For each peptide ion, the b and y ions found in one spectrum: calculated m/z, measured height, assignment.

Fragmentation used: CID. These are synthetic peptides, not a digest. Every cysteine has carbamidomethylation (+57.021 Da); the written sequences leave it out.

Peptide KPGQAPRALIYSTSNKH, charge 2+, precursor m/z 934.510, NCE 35
283.176	1	b3
284.172	1	y2
398.215	1	y3
411.235	1	b4
475.241	1	y8++
482.272	2	b5
485.247	1	y4
516.819	1	b10++
579.325	1	b6
586.294	1	y5
598.351	1	b11++
641.867	1	b12++
645.352	1	y11++
673.326	3	y6
692.391	2	b13++
693.878	1	y12++
729.397	1	y13++
735.426	4	b7
735.907	4	b14++
792.928	12	b15++
793.426	11	y14++
806.463	1	b8
821.937	29	y15++
836.390	4	y7
856.976	100	b16++
870.463	12	y16++
919.547	3	b9
949.474	1	y8
1032.631	9	b10
1062.558	1	y9
1133.595	1	y10
1195.695	7	b11
1282.727	1	b12
1289.696	1	y11
1383.774	2	b13
1386.749	4	y12
1457.786	2	y13
1470.806	2	b14
1584.849	5	b15
1585.844	3	y14
1642.866	2	y15
1712.944	5	b16
1739.919	1	y16

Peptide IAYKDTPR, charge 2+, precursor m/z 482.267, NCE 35
175.119	4	y1
185.128	9	b2
238.647	1	b4++
244.627	1	y4++
272.172	6	y2
296.160	1	b5++
308.674	10	y5++
346.684	1	b6++
348.192	6	b3
373.219	52	y3
390.206	100	y6++
395.211	1	b7++
425.725	70	y7++
476.287	1	b4
488.246	43	y4
591.314	27	b5
616.341	38	y5
692.361	3	b6
779.405	40	y6
789.414	1	b7
850.442	7	y7

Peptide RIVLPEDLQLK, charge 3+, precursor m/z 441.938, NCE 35
147.113	1	y1
185.134	1	b3++
194.631	1	y3++
241.676	3	b4++
251.173	1	y4++
260.197	2	y2
270.192	1	b2
290.202	10	b5++
308.687	3	y5++
354.724	9	b6++
369.261	18	b3
373.208	1	y6++
388.255	4	y3
412.237	3	b7++
421.735	100	y7++
468.779	4	b8++
478.277	2	y8++
482.345	71	b4
501.340	6	y4
527.811	1	y9++
532.809	3	b9++
579.398	1	b5
589.351	3	b10++
616.366	21	y5
708.440	2	b6
745.409	6	y6
823.467	2	b7
842.462	7	y7
936.551	1	b8
955.546	1	y8
1064.610	1	b9

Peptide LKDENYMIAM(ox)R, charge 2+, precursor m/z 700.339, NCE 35
242.186	11	b2
319.162	1	y5++
322.154	7	y2
357.213	9	b3
382.185	1	b6++
393.191	35	y3
486.256	10	b4
504.247	1	b8++
506.276	23	y4
522.236	2	y8++
539.766	1	b9++
579.750	1	y9++
600.299	12	b5
613.283	1	b10++
637.316	41	y5
643.797	40	y10++
763.362	11	b6
800.379	31	y6
894.403	14	b7
914.422	39	y7
1007.487	27	b8
1043.465	27	y8
1078.524	8	b9
1158.492	100	y9
1225.559	7	b10
1286.587	1	y10